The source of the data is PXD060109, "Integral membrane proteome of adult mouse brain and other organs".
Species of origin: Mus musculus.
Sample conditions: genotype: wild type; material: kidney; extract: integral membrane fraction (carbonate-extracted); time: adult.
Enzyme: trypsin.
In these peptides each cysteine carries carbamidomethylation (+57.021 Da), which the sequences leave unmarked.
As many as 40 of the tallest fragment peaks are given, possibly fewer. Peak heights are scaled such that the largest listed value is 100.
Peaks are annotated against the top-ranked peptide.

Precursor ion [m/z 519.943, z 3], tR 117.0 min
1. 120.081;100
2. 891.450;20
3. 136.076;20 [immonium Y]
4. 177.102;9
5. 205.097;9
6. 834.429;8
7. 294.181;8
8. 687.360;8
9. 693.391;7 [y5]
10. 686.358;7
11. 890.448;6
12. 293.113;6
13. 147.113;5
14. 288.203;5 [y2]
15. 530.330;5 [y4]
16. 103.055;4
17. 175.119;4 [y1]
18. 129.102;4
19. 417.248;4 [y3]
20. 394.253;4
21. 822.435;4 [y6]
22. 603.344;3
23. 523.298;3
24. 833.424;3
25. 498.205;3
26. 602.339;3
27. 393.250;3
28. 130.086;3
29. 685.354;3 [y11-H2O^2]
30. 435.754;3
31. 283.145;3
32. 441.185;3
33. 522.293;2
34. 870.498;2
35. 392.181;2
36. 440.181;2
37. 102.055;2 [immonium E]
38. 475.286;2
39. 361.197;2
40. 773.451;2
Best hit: LGITSTYEYLELR - 99%
PTMs: none | Chemical formula: C71H112N16O23 | Theoretical neutral mass: 1556.8086 Da | Bonds covered: 6 of 12 | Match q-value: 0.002 | Source protein: Sodium-coupled monocarboxylate transporter 1 (Slc5a8, Q8BYF6) | Residues: 110-122 | Neutral mass: 1556.807 Da | Order not fixed by the main ion series: L1-Y7